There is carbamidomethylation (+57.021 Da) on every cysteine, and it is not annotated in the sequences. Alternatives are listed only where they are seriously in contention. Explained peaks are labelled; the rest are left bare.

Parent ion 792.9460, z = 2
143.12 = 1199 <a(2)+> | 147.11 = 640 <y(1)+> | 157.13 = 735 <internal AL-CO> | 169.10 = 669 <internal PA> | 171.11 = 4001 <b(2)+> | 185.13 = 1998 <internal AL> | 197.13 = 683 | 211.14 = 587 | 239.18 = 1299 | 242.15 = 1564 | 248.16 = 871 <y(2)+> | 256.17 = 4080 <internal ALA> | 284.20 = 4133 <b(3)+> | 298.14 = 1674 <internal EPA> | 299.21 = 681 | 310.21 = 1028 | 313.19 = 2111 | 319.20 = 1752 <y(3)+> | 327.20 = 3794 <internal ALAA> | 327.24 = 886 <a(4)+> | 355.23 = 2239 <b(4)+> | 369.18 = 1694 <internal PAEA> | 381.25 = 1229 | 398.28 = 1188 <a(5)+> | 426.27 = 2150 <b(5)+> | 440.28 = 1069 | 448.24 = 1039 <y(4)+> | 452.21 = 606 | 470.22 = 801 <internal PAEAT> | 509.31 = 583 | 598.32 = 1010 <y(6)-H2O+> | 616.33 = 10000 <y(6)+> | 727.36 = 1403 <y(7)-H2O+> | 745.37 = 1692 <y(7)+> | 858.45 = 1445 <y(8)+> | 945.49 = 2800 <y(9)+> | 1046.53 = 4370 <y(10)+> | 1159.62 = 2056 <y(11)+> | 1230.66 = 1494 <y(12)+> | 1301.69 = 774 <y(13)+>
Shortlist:
1. VALAALTSLEPAEATK (confident, 99%)
Modified residues: none | Mass error: +0.3 ppm | Explained intensity: 85% | Cleavages seen: 13 of 15 | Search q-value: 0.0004 | Protein match: UDP-glucose:glycoprotein glucosyltransferase (LOC118262403, A0A9R0CUB4) | Taxon: Spodoptera frugiperda | Neutral mass: 1583.877 Da | Order taken from the database: V1-A2, P11-A12

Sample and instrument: Species in the dataset: Spodoptera frugiperda and Trichoplusia ni. Experimental condition: strain: Sf21; material: cells; extract: tryptic peptides, high pH reversed-phase prefractionated; method: MaxQuant Andromeda peak list, HCD FTMS. The peptides result from digestion with trypsin. Fragment m/z values are singly charged equivalents where a charge could be assigned, and as recorded otherwise.